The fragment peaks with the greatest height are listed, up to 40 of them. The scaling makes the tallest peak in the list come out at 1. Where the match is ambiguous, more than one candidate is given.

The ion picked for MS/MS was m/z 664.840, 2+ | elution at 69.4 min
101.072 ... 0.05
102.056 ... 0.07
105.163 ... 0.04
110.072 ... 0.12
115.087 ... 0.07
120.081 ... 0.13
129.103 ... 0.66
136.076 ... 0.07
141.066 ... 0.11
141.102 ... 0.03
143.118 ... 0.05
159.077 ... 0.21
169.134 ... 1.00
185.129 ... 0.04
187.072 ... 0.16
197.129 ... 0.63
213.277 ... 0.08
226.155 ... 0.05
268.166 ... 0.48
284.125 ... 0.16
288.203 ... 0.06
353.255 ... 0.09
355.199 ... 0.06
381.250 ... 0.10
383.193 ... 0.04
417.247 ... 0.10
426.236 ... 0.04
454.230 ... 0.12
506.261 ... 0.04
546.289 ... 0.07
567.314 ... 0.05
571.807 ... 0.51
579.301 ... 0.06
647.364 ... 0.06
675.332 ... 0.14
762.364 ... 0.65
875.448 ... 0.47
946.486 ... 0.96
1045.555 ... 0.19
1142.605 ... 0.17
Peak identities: int(PV-CO) 169.134, y8 946.486, y6 762.364, int(PV) 197.129, y10++ 571.807, int(PVA) 268.166, y7 875.448, a2 159.077, y9 1045.555, y10 1142.605, b3 284.125, b2 187.072, y5 675.332, b5 454.230, y3 417.247, int(PVAL) 381.250, y4 546.289, imm. E 102.056, a4 355.199, y2 288.203, b6 567.314, b4 383.193, int(AL) 185.129, a5 426.236
Leading candidate: GEPVALSEEERL 99%
Mods: none; Monoisotopic mass: 1327.6620 Da; Intensity explained: 79%; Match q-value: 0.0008; From protein: Splicing factor 3B subunit 2 (SF3B2, Q13435); Location: 136-147

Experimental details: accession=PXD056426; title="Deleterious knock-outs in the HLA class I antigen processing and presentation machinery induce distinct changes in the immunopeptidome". The sample was obtained from Homo sapiens. Measurement was carried out with no protease digestion. Instrument used: Q Exactive HF. Fragmentation used: HCD.